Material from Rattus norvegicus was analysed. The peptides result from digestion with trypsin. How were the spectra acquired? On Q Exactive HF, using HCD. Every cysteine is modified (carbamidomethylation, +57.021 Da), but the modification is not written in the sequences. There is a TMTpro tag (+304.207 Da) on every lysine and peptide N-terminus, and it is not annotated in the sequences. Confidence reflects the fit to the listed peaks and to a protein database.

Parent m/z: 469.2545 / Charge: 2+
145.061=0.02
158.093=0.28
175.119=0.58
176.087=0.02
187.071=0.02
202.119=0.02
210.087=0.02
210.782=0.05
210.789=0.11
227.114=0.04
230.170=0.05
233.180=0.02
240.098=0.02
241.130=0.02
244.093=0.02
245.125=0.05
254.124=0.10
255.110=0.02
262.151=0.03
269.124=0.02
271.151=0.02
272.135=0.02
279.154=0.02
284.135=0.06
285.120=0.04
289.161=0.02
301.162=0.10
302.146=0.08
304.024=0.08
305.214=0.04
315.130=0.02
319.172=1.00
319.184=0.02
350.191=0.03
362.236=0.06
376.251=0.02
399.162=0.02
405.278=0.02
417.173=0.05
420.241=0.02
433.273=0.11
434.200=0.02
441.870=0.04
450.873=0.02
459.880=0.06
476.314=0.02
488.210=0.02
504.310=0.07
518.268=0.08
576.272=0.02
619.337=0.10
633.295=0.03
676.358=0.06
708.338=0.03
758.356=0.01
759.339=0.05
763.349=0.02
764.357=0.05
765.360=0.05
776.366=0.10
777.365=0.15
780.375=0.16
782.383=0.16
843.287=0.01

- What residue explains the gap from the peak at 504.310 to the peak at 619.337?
  Subtraction gives 115.027, which matches the residue mass of aspartate (D) (115.027).

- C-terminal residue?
  Arginine, symbol R.

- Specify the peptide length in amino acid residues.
  A total of 7 residues.

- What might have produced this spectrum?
  - GAADGSR 0.99

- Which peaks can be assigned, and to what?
  319.17 -> y3, 175.12 -> y1, 158.09 -> y1-NH3, 433.27 -> b2, 619.34 -> b4, 301.16 -> y3-H2O, 302.15 -> y3-NH3, 504.31 -> b3, 676.36 -> b5, 362.24 -> b1, 417.17 -> y4-NH3, 245.13 -> y2-NH3, 305.21 -> tag ion, 262.15 -> y2, 145.06 -> internal-GS, 434.20 -> y4, 405.28 -> a2, 476.31 -> a3, 187.07 -> internal-AD, 576.27 -> y6, 488.21 -> y5-NH3, 244.09 -> internal-ADG, 315.13 -> internal-AADG

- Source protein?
  5-hydroxymethyl-dUMP N-hydrolase (Dnph1, O35820), residues 122 to 128.

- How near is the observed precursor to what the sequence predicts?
  The m/z calculates to 469.2548, so the error is -0.5 ppm.

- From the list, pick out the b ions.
  b1, b2, b3, b4 and b5.

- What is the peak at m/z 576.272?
  The peak at m/z 576.272 comes from y6, that is, the last 6 residues (AADGSR), charge 1+.